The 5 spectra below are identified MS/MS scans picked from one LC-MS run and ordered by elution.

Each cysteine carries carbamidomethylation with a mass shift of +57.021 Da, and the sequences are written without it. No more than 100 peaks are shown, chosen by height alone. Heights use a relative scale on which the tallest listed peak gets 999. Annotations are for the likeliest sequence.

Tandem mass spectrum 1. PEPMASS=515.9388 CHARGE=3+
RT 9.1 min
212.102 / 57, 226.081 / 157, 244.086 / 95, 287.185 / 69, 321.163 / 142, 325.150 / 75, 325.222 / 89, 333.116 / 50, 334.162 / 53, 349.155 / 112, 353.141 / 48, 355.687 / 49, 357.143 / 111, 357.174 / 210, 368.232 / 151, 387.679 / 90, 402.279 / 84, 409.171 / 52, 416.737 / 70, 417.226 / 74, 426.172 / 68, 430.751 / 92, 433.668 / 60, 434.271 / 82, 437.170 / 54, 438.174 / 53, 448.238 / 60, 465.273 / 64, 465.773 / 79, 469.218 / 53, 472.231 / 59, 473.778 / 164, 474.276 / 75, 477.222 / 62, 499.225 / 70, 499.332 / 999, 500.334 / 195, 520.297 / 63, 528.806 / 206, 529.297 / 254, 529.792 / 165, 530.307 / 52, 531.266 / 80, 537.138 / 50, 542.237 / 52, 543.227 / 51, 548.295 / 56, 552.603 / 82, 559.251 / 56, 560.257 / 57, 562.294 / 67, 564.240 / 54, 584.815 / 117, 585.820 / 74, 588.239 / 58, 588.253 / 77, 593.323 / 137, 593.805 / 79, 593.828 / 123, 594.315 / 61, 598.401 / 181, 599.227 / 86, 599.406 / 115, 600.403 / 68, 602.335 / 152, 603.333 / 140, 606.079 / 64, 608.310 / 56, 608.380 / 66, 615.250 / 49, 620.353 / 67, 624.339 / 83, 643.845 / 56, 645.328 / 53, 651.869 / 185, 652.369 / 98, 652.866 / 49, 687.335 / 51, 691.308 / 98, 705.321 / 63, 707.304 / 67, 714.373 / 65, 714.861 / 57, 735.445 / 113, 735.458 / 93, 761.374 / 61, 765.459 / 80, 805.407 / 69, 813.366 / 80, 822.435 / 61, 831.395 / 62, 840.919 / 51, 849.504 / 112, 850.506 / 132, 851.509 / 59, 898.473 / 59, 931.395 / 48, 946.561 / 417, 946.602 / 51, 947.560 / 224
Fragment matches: 402.279 y3, 499.332 y4, 598.401 y5, 735.458 y6, 368.232 y6^2, 849.504 y7, 946.561 y8, 473.778 y8^2, 602.335 y10^2, 651.869 y11^2, 416.737 y7-17^2, 465.273 y8-17^2, 529.297 y9-17^2, 593.323 y10-18^2, 226.081 b2-18, 325.150 b3-18, 931.395 b8-17, 325.222 internal PVK, 357.174 internal VEQ, 474.276 y8^2 iso1, 500.334 y4 iso1, 593.828 y10-18^2 iso1, 599.406 y5 iso1, 652.369 y11^2 iso1, 652.866 y11^2 iso2, 947.560 y8 iso1
Sequence: ENVEQPNHVPVKR (confidence 99%)

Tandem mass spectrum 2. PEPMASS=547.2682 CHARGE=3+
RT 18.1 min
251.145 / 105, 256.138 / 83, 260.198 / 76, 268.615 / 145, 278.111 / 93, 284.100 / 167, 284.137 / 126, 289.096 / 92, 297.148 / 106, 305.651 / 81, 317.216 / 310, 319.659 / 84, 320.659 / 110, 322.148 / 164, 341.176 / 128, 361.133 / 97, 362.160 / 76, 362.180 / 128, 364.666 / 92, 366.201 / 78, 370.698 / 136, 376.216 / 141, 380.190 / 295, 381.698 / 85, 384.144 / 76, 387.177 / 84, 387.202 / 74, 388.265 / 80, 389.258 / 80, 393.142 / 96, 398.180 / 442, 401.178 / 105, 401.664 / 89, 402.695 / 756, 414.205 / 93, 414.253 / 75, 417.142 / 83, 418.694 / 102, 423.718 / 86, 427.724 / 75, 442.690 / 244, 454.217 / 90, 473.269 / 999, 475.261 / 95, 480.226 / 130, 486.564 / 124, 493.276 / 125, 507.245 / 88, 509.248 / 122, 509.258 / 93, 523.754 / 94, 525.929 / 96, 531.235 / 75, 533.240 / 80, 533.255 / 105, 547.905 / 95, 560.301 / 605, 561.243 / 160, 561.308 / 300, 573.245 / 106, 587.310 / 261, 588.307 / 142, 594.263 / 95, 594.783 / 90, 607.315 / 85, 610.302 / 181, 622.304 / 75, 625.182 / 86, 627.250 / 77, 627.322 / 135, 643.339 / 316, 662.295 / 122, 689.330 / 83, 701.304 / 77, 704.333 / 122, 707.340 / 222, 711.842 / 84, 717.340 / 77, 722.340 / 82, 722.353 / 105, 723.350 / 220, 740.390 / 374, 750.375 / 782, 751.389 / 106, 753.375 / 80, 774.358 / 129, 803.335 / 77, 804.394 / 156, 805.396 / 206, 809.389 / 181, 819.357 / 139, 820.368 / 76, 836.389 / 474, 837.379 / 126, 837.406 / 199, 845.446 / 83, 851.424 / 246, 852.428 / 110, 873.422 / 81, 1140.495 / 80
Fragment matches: 260.198 y2, 317.216 y3, 560.301 y6, 707.340 y7, 804.394 y8, 402.695 y8^2, 380.190 b3, 493.276 b4, 607.315 b5, 722.353 b6, 836.389 b7, 418.694 b7^2, 662.295 b12^2, 643.339 y7-64, 689.330 y7-18, 740.390 y8-64, 370.698 y8-64^2, 362.180 b3-18, 475.261 b4-18, 704.333 b6-18, 819.357 b7-17, 525.929 precursor-64^3, 417.142 internal PM[Oxidation]GD, 561.308 y6 iso1
Sequence: ELHLNDNPM[Oxidation]GDAGLK (confidence 90%)

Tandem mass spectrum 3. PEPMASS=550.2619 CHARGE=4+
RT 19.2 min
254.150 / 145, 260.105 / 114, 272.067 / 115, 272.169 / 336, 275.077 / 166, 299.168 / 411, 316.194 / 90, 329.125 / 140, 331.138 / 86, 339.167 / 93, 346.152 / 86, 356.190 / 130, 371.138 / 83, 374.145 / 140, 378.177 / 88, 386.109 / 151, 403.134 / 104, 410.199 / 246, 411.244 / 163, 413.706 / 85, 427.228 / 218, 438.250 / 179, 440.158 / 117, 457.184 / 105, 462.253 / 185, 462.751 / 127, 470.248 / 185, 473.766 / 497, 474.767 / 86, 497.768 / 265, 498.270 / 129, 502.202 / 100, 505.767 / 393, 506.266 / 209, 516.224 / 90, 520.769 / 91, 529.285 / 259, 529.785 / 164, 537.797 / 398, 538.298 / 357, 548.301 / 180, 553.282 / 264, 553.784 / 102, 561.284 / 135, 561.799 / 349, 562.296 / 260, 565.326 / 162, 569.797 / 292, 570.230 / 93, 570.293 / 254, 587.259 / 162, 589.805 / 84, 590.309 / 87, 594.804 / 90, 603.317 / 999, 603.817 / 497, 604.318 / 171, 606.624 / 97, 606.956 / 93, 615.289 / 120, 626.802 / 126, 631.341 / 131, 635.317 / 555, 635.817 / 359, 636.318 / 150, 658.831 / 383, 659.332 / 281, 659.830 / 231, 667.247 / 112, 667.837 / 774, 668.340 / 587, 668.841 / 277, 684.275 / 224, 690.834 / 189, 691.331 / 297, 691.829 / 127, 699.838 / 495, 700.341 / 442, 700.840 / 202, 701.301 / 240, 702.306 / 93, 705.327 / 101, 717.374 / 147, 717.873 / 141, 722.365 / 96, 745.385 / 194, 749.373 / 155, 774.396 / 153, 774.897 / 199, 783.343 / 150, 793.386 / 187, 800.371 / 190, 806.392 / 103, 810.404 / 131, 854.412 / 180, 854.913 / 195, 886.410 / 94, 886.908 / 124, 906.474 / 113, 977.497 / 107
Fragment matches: 272.169 y2, 565.326 y4, 810.404 y6, 462.253 y7^2, 497.768 y8^2, 561.799 y9^2, 635.317 y10^2, 699.838 y11^2, 749.373 y12^2, 806.392 y13^2, 886.410 y14^2, 299.168 b3, 427.228 b4, 587.259 b5, 701.301 b6, 800.371 b7, 411.244 y3-17, 548.301 y4-17, 793.386 y6-17, 906.474 y7-17, 977.497 y8-17, 553.282 y9-17^2, 603.317 y10-64^2, 626.802 y10-17^2, 667.837 y11-64^2, 690.834 y11-18^2, 691.331 y11-17^2, 717.374 y12-64^2, 774.396 y13-64^2, 854.412 y14-64^2, 410.199 b4-17, 570.230 b5-17, 684.275 b6-17, 783.343 b7-17, 356.190 internal NLQ, 374.145 internal CNV, 502.202 internal QCNV, 516.224 internal NLQC, 462.751 y7^2 iso1, 498.270 y8^2 iso1, 553.784 y9-17^2 iso1, 562.296 y9^2 iso1, 603.817 y10-64^2 iso1, 604.318 y10-64^2 iso2, 635.817 y10^2 iso1, 636.318 y10^2 iso2, 668.340 y11-64^2 iso1, 668.841 y11-64^2 iso2, 691.829 y11-17^2 iso1, 700.341 y11^2 iso1, 700.840 y11^2 iso2, 702.306 b6 iso1, 717.873 y12-64^2 iso1, 774.897 y13-64^2 iso1, 854.913 y14-64^2 iso1, 886.908 y14^2 iso1
Sequence: ANLQCNVEM[Oxidation]QAINMHRPR (confidence 90%) or ANLQCNVEMQAINM[Oxidation]HRPR (confidence 10%)
Positional isomers that this scan does not fully resolve.

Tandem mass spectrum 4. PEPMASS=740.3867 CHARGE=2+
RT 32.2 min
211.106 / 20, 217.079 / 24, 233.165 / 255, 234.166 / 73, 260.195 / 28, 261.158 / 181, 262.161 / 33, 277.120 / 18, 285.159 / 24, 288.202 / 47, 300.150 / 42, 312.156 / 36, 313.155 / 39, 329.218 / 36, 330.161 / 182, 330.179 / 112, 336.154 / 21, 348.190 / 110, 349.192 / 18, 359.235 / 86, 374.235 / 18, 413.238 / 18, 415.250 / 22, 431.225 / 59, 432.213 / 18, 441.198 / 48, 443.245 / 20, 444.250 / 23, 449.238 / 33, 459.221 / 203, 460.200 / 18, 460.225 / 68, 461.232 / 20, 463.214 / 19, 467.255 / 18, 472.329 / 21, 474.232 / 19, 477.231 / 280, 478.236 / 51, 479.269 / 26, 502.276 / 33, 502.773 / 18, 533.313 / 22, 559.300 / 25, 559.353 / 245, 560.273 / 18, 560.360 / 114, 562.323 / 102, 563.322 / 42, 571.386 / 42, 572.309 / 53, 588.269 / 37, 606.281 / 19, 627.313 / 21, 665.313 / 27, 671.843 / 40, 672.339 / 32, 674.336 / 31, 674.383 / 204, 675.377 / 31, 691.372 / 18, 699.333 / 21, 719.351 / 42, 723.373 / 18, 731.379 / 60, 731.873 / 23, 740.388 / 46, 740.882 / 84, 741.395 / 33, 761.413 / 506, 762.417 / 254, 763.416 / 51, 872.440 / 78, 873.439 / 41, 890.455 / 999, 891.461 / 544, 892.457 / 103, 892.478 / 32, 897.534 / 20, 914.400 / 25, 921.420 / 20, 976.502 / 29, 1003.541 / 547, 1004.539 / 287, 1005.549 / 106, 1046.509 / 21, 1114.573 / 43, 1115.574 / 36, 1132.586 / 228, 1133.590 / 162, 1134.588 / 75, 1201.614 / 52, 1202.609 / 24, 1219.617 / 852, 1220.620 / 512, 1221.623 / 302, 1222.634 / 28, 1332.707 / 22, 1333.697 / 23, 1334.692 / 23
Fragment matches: 288.202 y2, 359.235 y3, 472.329 y4, 559.353 y5, 674.383 y6, 761.413 y7, 890.455 y8, 1003.541 y9, 502.276 y9^2, 1132.586 y10, 1219.617 y11, 1332.707 y12, 261.158 b2, 348.190 b3, 477.231 b4, 719.351 b6, 921.420 b8, 872.440 y8-18, 1114.573 y10-18, 1201.614 y11-18, 330.179 b3-18, 459.221 b4-18, 572.309 b5-18, 233.165 a2, 449.238 a4, 731.379 precursor-18^2, 740.388 precursor^2, 217.079 internal SE, 234.166 a2 iso1, 262.161 b2 iso1, 349.192 b3 iso1, 460.225 b4-18 iso1, 461.232 b4-18 iso2, 478.236 b4 iso1, 502.773 y9^2 iso1, 560.360 y5 iso1, 762.417 y7 iso1, 763.416 y7 iso2, 873.439 y8-18 iso1, 891.461 y8 iso1, 892.457 y8 iso2, 1004.539 y9 iso1, 1005.549 y9 iso2, 1115.574 y10-18 iso1, 1133.590 y10 iso1, 1134.588 y10 iso2, 1202.609 y11-18 iso1, 1220.620 y11 iso1, 1221.623 y11 iso2, 1222.634 y11 iso3
Sequence: FLSEIESDSLALR (confidence 99%)

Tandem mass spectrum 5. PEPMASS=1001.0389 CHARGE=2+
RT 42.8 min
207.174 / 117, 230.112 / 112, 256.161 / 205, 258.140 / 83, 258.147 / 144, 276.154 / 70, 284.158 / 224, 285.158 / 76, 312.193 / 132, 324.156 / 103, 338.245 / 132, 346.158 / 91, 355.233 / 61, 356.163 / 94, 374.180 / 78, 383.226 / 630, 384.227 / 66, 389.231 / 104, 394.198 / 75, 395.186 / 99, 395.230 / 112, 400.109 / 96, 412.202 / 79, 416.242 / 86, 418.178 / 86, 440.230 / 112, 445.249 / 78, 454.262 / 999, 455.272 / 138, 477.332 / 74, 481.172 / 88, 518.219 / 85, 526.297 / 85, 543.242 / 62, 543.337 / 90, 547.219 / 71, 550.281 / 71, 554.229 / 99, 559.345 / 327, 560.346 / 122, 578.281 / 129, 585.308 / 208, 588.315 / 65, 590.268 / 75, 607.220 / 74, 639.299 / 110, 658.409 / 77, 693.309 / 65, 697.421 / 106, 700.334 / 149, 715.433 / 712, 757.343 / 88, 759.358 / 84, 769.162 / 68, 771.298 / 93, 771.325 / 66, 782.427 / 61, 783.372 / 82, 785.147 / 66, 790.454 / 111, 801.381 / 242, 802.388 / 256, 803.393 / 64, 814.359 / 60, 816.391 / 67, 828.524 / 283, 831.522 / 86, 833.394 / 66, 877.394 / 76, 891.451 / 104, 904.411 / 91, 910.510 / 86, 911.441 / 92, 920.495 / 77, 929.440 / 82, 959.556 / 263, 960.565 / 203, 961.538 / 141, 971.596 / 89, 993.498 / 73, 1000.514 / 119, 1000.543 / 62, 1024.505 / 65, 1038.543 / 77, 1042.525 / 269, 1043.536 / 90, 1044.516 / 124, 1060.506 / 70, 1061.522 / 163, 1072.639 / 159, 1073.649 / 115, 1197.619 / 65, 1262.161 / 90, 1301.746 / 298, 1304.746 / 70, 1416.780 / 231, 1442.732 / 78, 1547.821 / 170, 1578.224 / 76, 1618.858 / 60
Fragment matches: 276.154 y2, 389.231 y3, 559.345 y5, 658.409 y6, 715.433 y7, 828.524 y8, 959.556 y9, 1072.639 y10, 1301.746 y12, 1416.780 y13, 1547.821 y14, 1618.858 y15, 284.158 b3, 383.226 b4, 454.262 b5, 585.308 b6, 700.334 b7, 801.381 b8, 929.440 b9, 1042.525 b10, 1442.732 b14, 258.147 y2-18, 697.421 y7-18, 783.372 b8-18, 911.441 b9-18, 1024.505 b10-18, 256.161 a3, 355.233 a4, 230.112 internal TQ, 285.158 b3 iso1, 384.227 b4 iso1, 560.346 y5 iso1, 960.565 y9 iso1, 1043.536 b10 iso1, 1073.649 y10 iso1
Sequence: [Acetyl]-AAVVAMDTQLMLGVGLIEK (confidence 99%)

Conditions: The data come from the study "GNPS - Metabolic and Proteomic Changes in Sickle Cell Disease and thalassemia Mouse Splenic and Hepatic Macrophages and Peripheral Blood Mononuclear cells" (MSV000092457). Sample species: Mus musculus. The study asks how macrophage metabolism and proteome are reprogrammed in two mouse models of beta-globin disorders: Berkeley sickle cell mice (Berk-ss) and beta-thalassemia mice (Hbbth3/+). Both are compared with background C57BL6/J mice. Spleen macrophages, liver macrophages and peripheral blood mononuclear cells were profiled by metabolomics and proteomics. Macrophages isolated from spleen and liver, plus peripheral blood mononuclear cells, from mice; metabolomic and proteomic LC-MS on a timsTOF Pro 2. Conditions of this sample: material: spleen macrophages; health: beta-thalassemia; genotype: Hbbth3/+ (heterozygous beta1/beta2 globin deletion). Digestion enzyme: trypsin. Data were collected on timsTOF Pro 2.